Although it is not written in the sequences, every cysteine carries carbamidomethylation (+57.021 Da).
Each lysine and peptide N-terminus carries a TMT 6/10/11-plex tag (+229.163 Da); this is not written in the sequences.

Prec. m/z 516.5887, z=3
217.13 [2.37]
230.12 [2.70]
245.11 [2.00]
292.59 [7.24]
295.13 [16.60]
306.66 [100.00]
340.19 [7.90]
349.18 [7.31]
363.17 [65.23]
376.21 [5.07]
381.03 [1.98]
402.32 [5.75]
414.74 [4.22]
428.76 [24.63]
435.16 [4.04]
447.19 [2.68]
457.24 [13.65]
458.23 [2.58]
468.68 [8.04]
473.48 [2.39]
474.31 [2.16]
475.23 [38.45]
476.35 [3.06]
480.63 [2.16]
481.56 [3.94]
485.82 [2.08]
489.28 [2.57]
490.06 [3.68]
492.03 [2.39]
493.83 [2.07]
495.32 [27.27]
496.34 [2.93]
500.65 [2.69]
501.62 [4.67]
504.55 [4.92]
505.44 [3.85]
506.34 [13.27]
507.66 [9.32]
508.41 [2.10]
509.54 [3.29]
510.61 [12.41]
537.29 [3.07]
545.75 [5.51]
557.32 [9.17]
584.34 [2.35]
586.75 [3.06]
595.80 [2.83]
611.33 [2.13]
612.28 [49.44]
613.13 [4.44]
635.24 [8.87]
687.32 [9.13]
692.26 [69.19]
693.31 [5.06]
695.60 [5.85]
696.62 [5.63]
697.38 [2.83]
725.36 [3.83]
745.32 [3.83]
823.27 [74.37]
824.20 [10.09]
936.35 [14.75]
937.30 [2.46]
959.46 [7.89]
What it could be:
1. SSAHIMGEAMER, confident
Molecular formula: C60[13C]4H107N18[15N]O21S2 | Calculated monoisotopic mass: 1546.7435 Da | Intensity explained: 75% | Backbone bonds with an ion: 8 of 11 | Protein: Threonine--tRNA ligase 1, cytoplasmic (TARS1, P26639) | Position in protein: 156-167 | Peptide ends: one end was not made by the enzyme
Peak assignments:
217.13 [2.37] "?"
230.12 [2.70] "?"
245.11 [2.00] "?"
292.59 [7.24] "?"
295.13 [16.60] "?"
306.66 [100.00] "b4++"
340.19 [7.90] "?"
349.18 [7.31] "?"
363.17 [65.23] "b5++"
376.21 [5.07] "a2"
381.03 [1.98] "?"
402.32 [5.75] "?"
414.74 [4.22] "?"
428.76 [24.63] "b6++"
435.16 [4.04] "y3"
447.19 [2.68] "a3"
457.24 [13.65] "b7++ or b3-H2O"
458.23 [2.58] "?"
468.68 [8.04] "y8++"
473.48 [2.39] "?"
474.31 [2.16] "?"
475.23 [38.45] "b3"
476.35 [3.06] "b3 isotope"
480.63 [2.16] "?"
481.56 [3.94] "?"
485.82 [2.08] "?"
489.28 [2.57] "?"
490.06 [3.68] "?"
492.03 [2.39] "?"
493.83 [2.07] "?"
495.32 [27.27] "?"
496.34 [2.93] "?"
500.65 [2.69] "?"
501.62 [4.67] "?"
504.55 [4.92] "?"
505.44 [3.85] "?"
506.34 [13.27] "y4"
507.66 [9.32] "?"
508.41 [2.10] "?"
509.54 [3.29] "?"
510.61 [12.41] "p-H2O+++"
537.29 [3.07] "y9++"
545.75 [5.51] "?"
557.32 [9.17] "b9++"
584.34 [2.35] "?"
586.75 [3.06] "?"
595.80 [2.83] "?"
611.33 [2.13] "?"
612.28 [49.44] "b4"
613.13 [4.44] "b4 isotope"
635.24 [8.87] "y5"
687.32 [9.13] "b11++"
692.26 [69.19] "y6"
693.31 [5.06] "y6 isotope"
695.60 [5.85] "?"
696.62 [5.63] "?"
697.38 [2.83] "?"
725.36 [3.83] "b5"
745.32 [3.83] "?"
823.27 [74.37] "y7"
824.20 [10.09] "y7 isotope"
936.35 [14.75] "y8"
937.30 [2.46] "y8 isotope"
959.46 [7.89] "?"

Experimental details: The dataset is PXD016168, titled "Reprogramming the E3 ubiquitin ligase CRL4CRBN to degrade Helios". Sample from Homo sapiens. Sample conditions: run type: fraction series; strain: Jurkat; material: cells; health: T-cell acute lymphoblastic leukemia cell line; time: 4 hours; tmt channels: vehicle (DMSO) x3, ALV1 1 µM, ALV2 1 µM; fraction: 5. The proteins underwent trypsin digestion. Acquired on Orbitrap Fusion Lumos with CID. Low-resolution MS/MS; allow 0.5 m/z on fragment masses.